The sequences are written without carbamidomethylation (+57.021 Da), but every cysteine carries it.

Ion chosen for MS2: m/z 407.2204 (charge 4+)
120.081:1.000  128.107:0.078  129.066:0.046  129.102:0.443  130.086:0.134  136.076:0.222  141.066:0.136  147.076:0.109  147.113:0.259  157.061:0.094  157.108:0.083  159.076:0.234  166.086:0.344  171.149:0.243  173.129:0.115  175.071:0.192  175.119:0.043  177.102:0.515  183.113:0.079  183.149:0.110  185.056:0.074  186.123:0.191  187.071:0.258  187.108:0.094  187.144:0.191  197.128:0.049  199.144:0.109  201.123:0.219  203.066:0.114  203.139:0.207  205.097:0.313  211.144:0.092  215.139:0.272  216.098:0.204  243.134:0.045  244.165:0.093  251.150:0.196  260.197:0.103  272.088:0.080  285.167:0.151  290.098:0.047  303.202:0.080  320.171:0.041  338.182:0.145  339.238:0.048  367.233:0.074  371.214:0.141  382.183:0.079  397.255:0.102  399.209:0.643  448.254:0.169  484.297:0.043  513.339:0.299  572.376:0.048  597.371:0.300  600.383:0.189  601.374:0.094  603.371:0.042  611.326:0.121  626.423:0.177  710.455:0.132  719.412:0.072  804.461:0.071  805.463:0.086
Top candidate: RQNLDSSDISIHLK - near certain
Formula: C68H116N22O24
Mass error: -0.5 ppm
Explained intensity: 26%
Measured neutral mass: 1624.852 Da
Matched peaks:
| m/z | ion |
|---|---|
| 129.102 | y1-H2O |
| 130.086 | y1-NH3 |
| 147.113 | y1 |
| 260.197 | y2 |
| 272.088 | DSS-H2O internal |
| 285.167 | b2 |
| 290.098 | DSS internal |
| 320.171 | SIH-H2O internal |
| 338.182 | SIH internal |
| 371.214 | a3 |
| 382.183 | b3-NH3 |
| 397.255 | y3 |
| 399.209 | b3 |
| 597.371 | y5 |
| 710.455 | y6 |

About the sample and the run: The proteins were cleaved with trypsin. The peptides were measured on Q Exactive.